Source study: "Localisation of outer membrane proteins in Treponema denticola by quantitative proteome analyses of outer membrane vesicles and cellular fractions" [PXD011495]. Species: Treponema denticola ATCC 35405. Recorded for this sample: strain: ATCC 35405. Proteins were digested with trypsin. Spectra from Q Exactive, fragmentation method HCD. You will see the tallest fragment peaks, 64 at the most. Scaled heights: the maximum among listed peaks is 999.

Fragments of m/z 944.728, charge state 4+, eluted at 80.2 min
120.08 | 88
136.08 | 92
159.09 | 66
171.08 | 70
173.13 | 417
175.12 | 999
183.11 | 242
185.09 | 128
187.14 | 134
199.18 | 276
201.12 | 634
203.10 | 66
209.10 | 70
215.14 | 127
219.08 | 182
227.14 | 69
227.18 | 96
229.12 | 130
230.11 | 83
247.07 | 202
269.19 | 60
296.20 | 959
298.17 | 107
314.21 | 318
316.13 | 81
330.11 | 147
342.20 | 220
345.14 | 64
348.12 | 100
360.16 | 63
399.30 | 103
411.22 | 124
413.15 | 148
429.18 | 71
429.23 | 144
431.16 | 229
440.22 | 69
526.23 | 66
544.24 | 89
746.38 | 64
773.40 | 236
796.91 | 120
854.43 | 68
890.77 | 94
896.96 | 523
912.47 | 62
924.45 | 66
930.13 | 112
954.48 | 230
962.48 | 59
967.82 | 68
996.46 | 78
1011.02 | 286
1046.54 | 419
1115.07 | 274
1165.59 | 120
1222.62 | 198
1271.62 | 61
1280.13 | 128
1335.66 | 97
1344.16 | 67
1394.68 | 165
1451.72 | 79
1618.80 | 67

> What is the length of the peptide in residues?
34 amino acid residues.

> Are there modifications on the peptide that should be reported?
No, none.

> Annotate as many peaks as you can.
{"175.12": "y1", "773.40": "y7", "746.38": "y13++", "796.91": "y14++", "896.96": "y16++", "954.48": "y17++", "1011.02": "y18++", "1046.54": "y19++", "1115.07": "y20++", "1165.59": "y21++", "1222.62": "y22++", "1280.13": "y23++", "1344.16": "y24++", "1394.68": "y25++", "930.13": "y25+++", "967.82": "y26+++", "201.12": "b2", "314.21": "b3", "912.47": "y8-NH3", "1271.62": "y23-NH3++", "1335.66": "y24-NH3++", "183.11": "b2-H2O", "296.20": "b3-H2O", "173.13": "a2", "185.09": "int(TT-H2O)", "187.14": "int(TL-CO)", "199.18": "int(LI-CO)", "203.10": "int(TT)", "209.10": "int(HA)", "215.14": "int(TL)", "219.08": "int(DM-CO)", "227.18": "int(LI)", "229.12": "int(ID)", "230.11": "int(TQ)", "247.07": "int(DM)", "330.11": "int(DMT-H2O)", "342.20": "int(LID)", "345.14": "int(TQD)", "348.12": "int(DMT)", "360.16": "int(IDM)", "429.23": "int(SLID)", "120.08": "Imm-F", "159.09": "Imm-W"}

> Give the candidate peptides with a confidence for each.
ISLIDMTTLTQDNTHALDSITGTAFWRPAMLADR (confidence 99%)

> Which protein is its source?
Lipoprotein (TDE_1940, Q73LC5), residues 214 to 247.

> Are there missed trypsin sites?
Missed sites: 0.

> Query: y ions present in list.
y1, y7, y13, y14, y16, y17, y18, y19, y20, y21, y22, y23, y24, y25 and y26.